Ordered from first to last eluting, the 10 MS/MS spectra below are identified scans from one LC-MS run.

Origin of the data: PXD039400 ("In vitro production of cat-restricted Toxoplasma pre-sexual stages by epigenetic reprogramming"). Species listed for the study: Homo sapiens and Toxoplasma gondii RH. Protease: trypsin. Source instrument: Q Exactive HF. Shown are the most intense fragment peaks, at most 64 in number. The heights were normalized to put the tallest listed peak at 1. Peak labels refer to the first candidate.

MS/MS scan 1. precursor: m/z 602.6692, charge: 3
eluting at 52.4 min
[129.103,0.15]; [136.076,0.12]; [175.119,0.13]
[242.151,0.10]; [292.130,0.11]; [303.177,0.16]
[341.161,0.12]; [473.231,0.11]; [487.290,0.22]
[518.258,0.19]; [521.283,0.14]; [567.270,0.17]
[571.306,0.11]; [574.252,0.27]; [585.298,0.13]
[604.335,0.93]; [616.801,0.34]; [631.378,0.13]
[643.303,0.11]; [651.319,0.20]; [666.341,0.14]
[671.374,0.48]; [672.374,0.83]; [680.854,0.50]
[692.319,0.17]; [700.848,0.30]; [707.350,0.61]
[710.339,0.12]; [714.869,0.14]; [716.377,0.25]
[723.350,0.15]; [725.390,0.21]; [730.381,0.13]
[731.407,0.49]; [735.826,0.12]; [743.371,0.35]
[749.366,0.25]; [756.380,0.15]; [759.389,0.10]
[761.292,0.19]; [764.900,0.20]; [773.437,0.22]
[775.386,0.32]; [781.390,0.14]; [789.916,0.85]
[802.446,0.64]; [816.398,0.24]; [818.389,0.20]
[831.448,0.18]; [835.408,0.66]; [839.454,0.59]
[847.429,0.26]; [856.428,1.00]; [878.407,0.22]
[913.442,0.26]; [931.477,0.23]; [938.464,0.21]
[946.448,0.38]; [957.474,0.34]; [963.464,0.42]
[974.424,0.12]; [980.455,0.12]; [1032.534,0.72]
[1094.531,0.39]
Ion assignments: y8 at 847.43, y13(2+) at 725.39, y14(2+) +E at 789.92, y15(2+) +V at 839.45, b12(2+) at 680.85, b13(2+) +V at 730.38, y1-18 at 129.10, y13-18(2+) at 716.38, y14-17(2+) at 781.39, b14-18(2+) at 764.90
Top hit: KVEVRPLHDDGNVSLK
Probability: 0.90
Bond coverage: 6 of 15; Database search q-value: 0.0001; Measured neutral mass: 1804.986 Da

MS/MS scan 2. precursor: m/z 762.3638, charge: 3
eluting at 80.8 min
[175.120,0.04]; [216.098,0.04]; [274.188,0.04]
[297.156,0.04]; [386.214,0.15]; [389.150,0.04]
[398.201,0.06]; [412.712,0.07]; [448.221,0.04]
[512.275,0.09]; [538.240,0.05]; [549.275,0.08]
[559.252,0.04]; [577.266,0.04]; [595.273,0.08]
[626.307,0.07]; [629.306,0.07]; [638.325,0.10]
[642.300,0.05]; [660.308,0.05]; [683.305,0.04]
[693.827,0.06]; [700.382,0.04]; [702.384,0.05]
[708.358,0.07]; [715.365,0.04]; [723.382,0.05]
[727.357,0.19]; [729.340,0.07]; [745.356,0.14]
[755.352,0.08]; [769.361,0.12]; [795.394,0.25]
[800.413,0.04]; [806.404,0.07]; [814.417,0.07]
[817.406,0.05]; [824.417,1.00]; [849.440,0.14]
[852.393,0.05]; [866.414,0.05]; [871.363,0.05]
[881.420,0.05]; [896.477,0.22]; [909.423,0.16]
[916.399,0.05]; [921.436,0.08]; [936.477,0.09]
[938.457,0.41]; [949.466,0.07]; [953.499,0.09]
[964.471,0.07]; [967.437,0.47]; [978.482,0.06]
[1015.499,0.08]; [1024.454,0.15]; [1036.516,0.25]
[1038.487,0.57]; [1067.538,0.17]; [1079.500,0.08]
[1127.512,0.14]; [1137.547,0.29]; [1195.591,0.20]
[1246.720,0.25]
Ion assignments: y4 at 512.28, y5 +N at 626.31, y6 +T at 727.36, y7 +P at 824.42, y7(2+) at 412.71, y8 +N at 938.46, y11 +GSL at 1195.59, b2 +NT at 216.10, y7-18 at 806.40, y8-17 at 921.44, b3-18 at 297.16, b4-18 at 398.20, PTNYT internal at 577.27
Top hit: NTVTLQC(+57.02)GSEGSLNPTNYTTK
Probability: 0.90
Bond coverage: 7 of 20; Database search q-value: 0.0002; Measured neutral mass: 2284.070 Da
Likely interfering peptide: MGAEVAGDSIGDEFK, 2+, precursor 763.35. Ions: b4 at 389.15, b6 at 559.25, y5 at 595.27, y6 at 708.36, y7 at 795.39, y9 at 967.44, y11 at 1137.55

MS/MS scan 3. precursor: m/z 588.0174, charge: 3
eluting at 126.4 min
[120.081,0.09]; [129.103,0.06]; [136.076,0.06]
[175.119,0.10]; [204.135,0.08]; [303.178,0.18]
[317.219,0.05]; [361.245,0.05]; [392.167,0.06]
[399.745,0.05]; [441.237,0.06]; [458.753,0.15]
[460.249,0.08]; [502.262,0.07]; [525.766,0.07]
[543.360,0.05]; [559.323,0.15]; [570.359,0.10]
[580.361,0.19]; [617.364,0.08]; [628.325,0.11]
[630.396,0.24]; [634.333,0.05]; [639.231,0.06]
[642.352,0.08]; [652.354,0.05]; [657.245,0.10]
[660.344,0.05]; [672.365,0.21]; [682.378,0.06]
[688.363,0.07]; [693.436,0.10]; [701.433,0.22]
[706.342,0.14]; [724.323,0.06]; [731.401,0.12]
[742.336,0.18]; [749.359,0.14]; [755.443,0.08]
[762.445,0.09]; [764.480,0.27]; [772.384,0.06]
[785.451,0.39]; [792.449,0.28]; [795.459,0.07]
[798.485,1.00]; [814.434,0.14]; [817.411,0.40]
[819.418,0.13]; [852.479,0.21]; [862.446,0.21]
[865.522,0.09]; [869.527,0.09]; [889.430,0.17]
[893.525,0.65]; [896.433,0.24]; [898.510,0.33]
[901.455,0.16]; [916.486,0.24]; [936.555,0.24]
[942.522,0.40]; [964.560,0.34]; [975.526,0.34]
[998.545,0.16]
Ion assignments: y1 +R at 175.12, y5 at 543.36, y6 +S at 630.40, y7 +A at 701.43, y8 +P at 798.49, y8(2+) at 399.75, y9 +A at 869.53, b5 at 580.36, b6 +L at 693.44, b7 +A at 764.48, b8 +E at 893.53, b9 +A at 964.56, b16-18(2+) at 785.45
Top hit: VRPQVLAEAPASAALLR
Probability: 0.99
Bond coverage: 9 of 16; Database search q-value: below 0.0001; Measured neutral mass: 1761.030 Da

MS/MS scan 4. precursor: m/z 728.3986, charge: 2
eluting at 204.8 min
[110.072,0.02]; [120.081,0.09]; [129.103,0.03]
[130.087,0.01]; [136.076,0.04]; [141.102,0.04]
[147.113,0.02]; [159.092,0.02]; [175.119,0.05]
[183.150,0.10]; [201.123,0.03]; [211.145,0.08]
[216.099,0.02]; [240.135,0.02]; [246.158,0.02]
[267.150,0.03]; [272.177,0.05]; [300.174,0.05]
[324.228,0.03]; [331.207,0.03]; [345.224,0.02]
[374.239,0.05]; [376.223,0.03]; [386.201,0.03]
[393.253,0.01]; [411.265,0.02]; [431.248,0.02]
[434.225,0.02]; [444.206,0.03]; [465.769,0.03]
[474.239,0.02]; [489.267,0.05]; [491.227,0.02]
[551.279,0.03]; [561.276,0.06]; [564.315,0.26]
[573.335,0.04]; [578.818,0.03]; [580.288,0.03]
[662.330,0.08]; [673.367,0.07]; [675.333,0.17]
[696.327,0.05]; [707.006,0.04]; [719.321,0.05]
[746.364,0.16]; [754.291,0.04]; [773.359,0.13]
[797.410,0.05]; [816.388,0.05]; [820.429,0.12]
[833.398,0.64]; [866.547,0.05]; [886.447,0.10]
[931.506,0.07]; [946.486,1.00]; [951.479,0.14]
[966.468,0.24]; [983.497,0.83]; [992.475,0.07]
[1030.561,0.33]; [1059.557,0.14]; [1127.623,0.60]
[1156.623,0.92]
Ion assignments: y1 +K at 147.11, y4 +GLG at 374.24, y5 +D at 489.27, y7 +GE at 675.33, y8 +A at 746.36, y9 +S at 833.40, y10 +L at 946.49, y11 +I at 1059.56, y12 +P at 1156.62, y12(2+) at 578.82, b2 +LW at 300.17, y1-18 at 129.10, y1-17 at 130.09, y9-17 at 816.39, a2 at 272.18, PI-28 internal at 183.15, LS internal at 201.12, PI internal at 211.15, SAG internal at 216.10, PIL internal at 324.23, imm W at 159.09
Top hit: LWPILSAGEDGLGK
Probability: 0.99
Bond coverage: 9 of 13; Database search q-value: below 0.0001; Measured neutral mass: 1454.783 Da
Likely interfering peptide: LVYVPLPDWEAR, 2+, precursor 729.40. Ions: y1 at 175.12, y2 at 246.16, b3 at 376.22, y4 at 561.28, y6 at 773.36, y7 at 886.45, y8 at 983.50

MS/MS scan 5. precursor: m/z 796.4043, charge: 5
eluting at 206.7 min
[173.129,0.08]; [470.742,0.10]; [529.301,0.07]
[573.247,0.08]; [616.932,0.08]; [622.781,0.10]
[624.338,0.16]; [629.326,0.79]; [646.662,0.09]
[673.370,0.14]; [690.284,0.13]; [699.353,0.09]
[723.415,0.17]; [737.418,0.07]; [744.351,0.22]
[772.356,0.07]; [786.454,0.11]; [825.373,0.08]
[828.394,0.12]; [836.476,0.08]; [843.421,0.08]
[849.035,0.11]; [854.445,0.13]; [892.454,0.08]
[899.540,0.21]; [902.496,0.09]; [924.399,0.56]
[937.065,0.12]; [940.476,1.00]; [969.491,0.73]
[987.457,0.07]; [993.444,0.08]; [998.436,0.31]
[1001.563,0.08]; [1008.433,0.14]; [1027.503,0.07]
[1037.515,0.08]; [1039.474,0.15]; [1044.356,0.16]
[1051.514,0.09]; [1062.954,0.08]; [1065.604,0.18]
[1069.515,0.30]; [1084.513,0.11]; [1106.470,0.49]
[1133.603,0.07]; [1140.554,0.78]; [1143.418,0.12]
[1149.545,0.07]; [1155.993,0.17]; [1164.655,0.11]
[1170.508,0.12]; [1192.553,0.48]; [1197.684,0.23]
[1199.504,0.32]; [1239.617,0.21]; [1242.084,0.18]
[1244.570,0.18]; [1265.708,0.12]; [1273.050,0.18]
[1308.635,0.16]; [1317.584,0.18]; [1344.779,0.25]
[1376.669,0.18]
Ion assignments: y5 at 629.33, y6 +D at 744.35, y7 +V at 843.42, y8 +P at 940.48, y8(2+) at 470.74, y9 +E at 1069.52, y10 +A at 1140.55, y11 +V at 1239.62, y12 +H at 1376.67, y17(2+) at 969.49, y17(3+) at 646.66, y19(2+) +DD at 1084.51, y21(2+) +SE at 1192.55, y22(2+) +V at 1242.08, y22(3+) at 828.39, b5 at 529.30, b12 at 1265.71, y9-18 at 1051.51, a2 at 173.13, PKPTEA internal at 624.34, PHVEVH internal at 699.35
Top hit: SLSQILPKPTEAVMVSEDDPHVEVHVAEPVDPDELR
Probability: 0.90
Bond coverage: 14 of 35; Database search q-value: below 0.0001; Measured neutral mass: 3976.985 Da

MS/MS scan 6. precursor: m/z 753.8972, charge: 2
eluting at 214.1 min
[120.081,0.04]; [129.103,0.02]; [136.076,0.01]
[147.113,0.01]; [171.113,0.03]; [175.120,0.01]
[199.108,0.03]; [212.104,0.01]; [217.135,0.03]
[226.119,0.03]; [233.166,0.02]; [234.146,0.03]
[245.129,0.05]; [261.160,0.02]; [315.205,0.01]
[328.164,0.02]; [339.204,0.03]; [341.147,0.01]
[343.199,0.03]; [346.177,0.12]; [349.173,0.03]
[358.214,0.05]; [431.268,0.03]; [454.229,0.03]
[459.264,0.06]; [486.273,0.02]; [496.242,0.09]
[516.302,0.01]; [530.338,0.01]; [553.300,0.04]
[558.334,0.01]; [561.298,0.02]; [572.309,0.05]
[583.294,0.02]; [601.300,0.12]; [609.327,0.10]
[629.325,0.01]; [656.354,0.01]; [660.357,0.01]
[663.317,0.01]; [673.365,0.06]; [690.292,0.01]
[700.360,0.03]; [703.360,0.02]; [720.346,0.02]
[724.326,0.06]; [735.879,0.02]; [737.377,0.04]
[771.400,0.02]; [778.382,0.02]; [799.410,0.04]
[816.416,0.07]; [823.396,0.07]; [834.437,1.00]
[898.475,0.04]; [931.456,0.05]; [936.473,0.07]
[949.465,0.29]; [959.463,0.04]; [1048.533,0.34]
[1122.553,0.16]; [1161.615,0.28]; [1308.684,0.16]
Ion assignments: y1 +K at 147.11, y2 +S at 234.15, y3 +D at 349.17, y4 +F at 496.24, y5 +L at 609.33, y6 +Q at 737.38, y7 +P at 834.44, y8 +D at 949.47, y9 +V at 1048.53, y10 +L at 1161.62, y11 +F at 1308.68, b2 +TP at 199.11, b3 +F at 346.18, b4 +L at 459.26, b5 +V at 558.33, b6 +D at 673.37, b8 +PQ at 898.48, y1-18 at 129.10, y8-18 at 931.46, y10-18(2+) at 572.31, b3-18 at 328.16, a2 at 171.11, a4 at 431.27, a5 at 530.34, PF-28 internal at 217.14, PQ internal at 226.12, FL-28 internal at 233.17, PF internal at 245.13, FL internal at 261.16, PQL internal at 339.20, DPQ internal at 341.15, PFL internal at 358.21, DPQL internal at 454.23, PQLF internal at 486.27, PQLFD internal at 601.30, imm F at 120.08
Top hit: TPFLVDPQLFDSK
Probability: 0.99
Bond coverage: 11 of 12; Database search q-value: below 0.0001; Measured neutral mass: 1505.780 Da

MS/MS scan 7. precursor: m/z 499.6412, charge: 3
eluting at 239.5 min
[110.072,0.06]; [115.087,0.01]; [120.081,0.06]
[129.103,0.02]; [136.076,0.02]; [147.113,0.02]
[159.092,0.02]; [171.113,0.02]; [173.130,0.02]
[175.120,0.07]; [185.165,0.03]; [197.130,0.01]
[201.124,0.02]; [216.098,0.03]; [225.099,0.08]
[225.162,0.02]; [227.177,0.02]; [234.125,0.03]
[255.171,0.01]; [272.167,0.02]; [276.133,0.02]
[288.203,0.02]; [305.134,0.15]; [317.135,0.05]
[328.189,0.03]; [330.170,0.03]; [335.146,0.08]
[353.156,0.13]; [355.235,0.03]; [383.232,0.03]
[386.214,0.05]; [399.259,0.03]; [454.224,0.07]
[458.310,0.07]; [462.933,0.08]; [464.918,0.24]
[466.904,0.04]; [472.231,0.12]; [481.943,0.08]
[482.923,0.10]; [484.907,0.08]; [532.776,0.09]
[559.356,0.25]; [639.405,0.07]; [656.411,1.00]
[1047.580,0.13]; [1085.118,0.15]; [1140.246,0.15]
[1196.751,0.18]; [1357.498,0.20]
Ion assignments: y1 +R at 175.12, y4 +AIV at 458.31, y5 +T at 559.36, y6 +P at 656.41, b3 +LVD at 328.19, a2 at 185.17, IPTA internal at 383.23
Top hit: LVDVSTLIPTAIVR
Probability: 0.90
Bond coverage: 5 of 13; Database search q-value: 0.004; Measured neutral mass: 1495.902 Da

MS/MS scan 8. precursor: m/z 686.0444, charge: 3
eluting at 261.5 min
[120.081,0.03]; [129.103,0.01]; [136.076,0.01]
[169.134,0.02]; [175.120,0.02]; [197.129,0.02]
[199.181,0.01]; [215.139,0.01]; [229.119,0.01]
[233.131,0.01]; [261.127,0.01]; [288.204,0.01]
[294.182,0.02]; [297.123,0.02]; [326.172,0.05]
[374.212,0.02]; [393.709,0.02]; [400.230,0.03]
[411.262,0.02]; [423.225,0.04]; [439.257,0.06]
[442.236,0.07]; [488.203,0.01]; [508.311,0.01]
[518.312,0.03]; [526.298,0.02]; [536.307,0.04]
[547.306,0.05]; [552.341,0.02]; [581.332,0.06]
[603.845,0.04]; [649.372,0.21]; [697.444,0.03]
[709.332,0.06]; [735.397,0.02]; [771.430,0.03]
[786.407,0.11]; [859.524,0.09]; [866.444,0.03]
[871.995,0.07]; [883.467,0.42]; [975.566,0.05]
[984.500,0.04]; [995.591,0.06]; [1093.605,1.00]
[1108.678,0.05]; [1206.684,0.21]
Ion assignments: y1 +R at 175.12, y2 +L at 288.20, y4 +MV at 518.31, y6 +HM at 786.41, y6(2+) at 393.71, y7 +P at 883.47, y7(2+) at 442.24, y9 +PL at 1093.61, y9(2+) at 547.31, y10 +L at 1206.68, y10(2+) at 603.85, y15(3+) at 581.33, y7-17 at 866.44, b3-18 at 297.12, PV-28 internal at 169.13, PV internal at 197.13, VE internal at 229.12, PPV internal at 294.18, PVE internal at 326.17, PPVE internal at 423.23, PVEI internal at 439.26, PPVEI internal at 536.31, PVEIL internal at 552.34
Top hit: EANPPVEILPLPHMMVLR
Probability: 0.90
Bond coverage: 8 of 17; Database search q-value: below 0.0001; Measured neutral mass: 2055.111 Da

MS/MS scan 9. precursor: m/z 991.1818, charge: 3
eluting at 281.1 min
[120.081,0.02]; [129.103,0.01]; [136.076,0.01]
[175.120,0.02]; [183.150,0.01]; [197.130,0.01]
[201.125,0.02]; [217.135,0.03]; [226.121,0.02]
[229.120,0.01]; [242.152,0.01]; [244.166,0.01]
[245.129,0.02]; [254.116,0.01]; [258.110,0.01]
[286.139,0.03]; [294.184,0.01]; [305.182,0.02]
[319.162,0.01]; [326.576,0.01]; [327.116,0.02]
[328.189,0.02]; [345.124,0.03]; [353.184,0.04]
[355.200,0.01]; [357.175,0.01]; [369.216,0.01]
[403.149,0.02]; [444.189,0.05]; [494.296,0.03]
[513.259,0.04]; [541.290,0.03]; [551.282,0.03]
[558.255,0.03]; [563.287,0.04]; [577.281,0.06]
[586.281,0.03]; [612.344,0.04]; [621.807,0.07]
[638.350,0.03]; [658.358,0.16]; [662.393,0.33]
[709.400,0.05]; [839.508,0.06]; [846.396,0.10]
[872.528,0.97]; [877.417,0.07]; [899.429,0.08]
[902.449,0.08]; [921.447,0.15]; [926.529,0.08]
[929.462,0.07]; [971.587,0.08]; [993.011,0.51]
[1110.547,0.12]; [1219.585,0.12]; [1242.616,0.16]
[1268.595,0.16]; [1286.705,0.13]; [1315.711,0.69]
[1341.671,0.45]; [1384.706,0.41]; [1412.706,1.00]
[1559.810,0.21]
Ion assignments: y2 +FK at 294.18, y4 +SL at 494.30, y6 +PA at 662.39, y8 +PL at 872.53, y9 +V at 971.59, y12 +PSC(+57.02) at 1315.71, y12(2+) at 658.36, y14 +PF at 1559.81, b2 +ID at 229.12, b11(2+) at 586.28, b12 +A at 1242.62, b12(2+) at 621.81, b13 +V at 1341.67, b14 +A at 1412.71, y1-18 at 129.10, b11-18(2+) at 577.28, a2 at 201.13, a14 at 1384.71, VP internal at 197.13, PF-28 internal at 217.14, AVA internal at 242.15, PF internal at 245.13, PSC(+57.02)-18 internal at 327.12, PSC(+57.02) internal at 345.12, PTVA internal at 369.22, DDTA internal at 403.15, imm F at 120.08
Top hit: IDDTASDRPTVAVAPFPSC(+57.02)VPLPASLFK
Probability: 0.90
Bond coverage: 11 of 27; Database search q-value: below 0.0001; Measured neutral mass: 2970.524 Da
Likely interfering peptide: DVAALAAFLASDQAGYITGK, 2+, precursor 991.52. Ions: b3 at 286.14, y3 at 305.18, b4 at 357.18, y6 at 638.35, y11 at 1110.55

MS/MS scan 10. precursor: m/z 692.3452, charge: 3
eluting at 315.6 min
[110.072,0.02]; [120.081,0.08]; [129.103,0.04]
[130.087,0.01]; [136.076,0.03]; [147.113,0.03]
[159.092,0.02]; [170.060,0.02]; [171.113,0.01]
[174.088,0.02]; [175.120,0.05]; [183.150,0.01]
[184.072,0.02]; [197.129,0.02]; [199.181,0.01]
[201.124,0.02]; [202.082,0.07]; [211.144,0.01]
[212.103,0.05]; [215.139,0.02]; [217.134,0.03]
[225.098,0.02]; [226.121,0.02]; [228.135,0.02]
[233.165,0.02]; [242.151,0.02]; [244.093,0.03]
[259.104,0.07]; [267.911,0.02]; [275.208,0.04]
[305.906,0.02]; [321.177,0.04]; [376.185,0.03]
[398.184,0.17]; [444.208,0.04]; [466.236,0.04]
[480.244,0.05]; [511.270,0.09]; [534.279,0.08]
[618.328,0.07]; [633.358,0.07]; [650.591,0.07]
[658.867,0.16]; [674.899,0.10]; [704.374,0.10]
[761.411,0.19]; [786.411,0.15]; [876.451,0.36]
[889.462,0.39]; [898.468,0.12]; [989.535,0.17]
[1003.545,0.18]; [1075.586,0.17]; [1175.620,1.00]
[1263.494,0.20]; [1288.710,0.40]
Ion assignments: y1 +K at 147.11, y2 +K at 275.21, y6 at 761.41, y8 +LE at 1003.55, y10 +TA at 1175.62, y11 +I at 1288.71, b2 +NS at 202.08, b3 +G at 259.10, y1-18 at 129.10, y1-17 at 130.09, y13-17(2+) at 786.41, b2-18 at 184.07, a2 at 174.09, IT-18 internal at 197.13, PN internal at 212.10, IT internal at 215.14, PNW internal at 398.18, PNWI internal at 511.27, imm W at 159.09
Top hit: NSGMPNWITALEEELDKK
Probability: 0.90
Bond coverage: 8 of 17; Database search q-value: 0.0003; Measured neutral mass: 2074.014 Da